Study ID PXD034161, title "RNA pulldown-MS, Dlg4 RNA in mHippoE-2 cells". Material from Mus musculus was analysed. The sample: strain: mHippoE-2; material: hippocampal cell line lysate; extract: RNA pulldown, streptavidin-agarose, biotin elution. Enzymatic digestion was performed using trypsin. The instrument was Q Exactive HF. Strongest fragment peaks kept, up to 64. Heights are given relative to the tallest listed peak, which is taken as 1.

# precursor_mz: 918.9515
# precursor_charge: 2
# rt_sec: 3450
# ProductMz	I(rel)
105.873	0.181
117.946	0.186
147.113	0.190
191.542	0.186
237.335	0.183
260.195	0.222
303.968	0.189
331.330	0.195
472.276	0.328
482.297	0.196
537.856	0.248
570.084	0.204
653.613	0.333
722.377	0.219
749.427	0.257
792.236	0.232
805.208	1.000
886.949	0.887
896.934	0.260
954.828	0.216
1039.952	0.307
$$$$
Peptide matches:
- ISEM(ox)EEELKM(ox)LPDLK, tentative
Marked peaks:
mz,ion
147.11,y1
260.20,y2
472.28,y4
886.95,precursor-64^2